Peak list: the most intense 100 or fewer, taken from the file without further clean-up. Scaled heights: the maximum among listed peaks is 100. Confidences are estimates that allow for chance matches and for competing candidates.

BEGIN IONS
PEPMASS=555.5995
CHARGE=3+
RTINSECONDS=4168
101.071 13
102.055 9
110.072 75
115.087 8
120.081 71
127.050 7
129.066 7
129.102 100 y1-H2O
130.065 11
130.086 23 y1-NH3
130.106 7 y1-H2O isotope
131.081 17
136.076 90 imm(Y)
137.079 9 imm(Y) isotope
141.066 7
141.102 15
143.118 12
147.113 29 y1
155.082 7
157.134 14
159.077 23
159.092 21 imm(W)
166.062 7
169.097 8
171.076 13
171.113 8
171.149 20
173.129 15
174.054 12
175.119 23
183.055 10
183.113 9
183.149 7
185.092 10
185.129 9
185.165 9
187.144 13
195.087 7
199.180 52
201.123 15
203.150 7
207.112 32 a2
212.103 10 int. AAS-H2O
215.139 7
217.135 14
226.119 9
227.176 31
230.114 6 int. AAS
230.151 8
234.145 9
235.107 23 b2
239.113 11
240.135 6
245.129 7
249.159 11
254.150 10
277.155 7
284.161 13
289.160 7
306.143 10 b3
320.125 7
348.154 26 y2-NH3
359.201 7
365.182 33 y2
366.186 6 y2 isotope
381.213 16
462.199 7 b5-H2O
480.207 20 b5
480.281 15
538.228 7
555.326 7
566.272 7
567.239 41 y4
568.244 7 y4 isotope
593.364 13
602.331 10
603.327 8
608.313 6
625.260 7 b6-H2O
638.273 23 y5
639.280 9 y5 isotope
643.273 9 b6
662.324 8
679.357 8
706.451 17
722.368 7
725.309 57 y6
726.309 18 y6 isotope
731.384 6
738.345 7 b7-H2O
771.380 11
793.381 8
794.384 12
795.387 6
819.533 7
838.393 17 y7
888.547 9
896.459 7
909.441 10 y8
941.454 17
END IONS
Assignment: YAASSYLALSASDW(diox)K
Estimated probability: 90%
PTMs: dioxidation on W14; Elemental formula: C75H109N17O26; Calculated monoisotopic mass: 1663.7730 Da; Mass error: +2.2 ppm; Explained intensity: 42%; Cleavages seen: 11 of 14; Neutral mass: 1663.777 Da; Order not fixed by the main ion series: Y1-A2, S12-D13

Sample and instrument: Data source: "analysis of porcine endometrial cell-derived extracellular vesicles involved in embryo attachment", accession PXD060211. Sample species: Sus scrofa domesticus. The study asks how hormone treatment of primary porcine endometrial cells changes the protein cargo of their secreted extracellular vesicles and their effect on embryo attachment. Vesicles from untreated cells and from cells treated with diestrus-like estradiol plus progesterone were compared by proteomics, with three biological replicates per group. Experimental condition: strain: primary endometrial cells; material: extracellular vesicles from cell culture medium; medium: DMEM without fetal bovine serum. Cleavage enzyme: trypsin. For these measurements the instrument was Q Exactive.